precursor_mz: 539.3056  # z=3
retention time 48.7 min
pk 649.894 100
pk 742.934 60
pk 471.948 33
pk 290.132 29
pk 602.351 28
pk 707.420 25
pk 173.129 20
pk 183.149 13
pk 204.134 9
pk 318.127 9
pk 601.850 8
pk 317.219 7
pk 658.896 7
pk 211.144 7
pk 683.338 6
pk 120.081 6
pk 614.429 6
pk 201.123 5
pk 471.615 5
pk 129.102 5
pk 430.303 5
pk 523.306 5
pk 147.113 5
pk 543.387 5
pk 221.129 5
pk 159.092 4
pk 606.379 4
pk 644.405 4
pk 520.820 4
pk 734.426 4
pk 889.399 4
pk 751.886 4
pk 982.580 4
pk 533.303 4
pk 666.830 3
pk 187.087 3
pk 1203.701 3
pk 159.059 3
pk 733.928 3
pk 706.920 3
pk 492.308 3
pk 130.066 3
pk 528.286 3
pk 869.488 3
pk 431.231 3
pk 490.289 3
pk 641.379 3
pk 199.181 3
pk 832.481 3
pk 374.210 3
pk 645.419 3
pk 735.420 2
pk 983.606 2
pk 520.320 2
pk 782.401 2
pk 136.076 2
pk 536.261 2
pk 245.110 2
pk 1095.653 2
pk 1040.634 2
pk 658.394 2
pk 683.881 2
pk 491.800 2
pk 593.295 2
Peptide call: MWSARGAELALLLGK
Est. probability: 0.99
Competing matches: nothing close
Mods: none
Share of listed intensity explained: 51%
Bonds covered: 10 of 14
Observed mass: 1614.895 Da
Stretches of unproven order: A4-E8
Fragment matches: 147.113 (y_1) | 204.134 (y_2) | 317.219 (y_3) | 430.303 (y_4) | 543.387 (y_5) | 614.429 (y_6) | 606.379 (y_12^2) | 649.894 (y_13^2) | 742.934 (y_14^2) | 318.127 (b_2) | 889.399 (b_8) | 129.102 (y_1-H2O) | 641.379 (y_13-NH3^2) | 733.928 (y_14-H2O^2) | 734.426 (y_14-NH3^2) | 290.132 (a_2) | 533.303 (precursor-H2O^3) | 159.092 (immonium W)

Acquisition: Sample details: run type: standard. Fragmentation mode: HCD. The peptides are synthetic standards.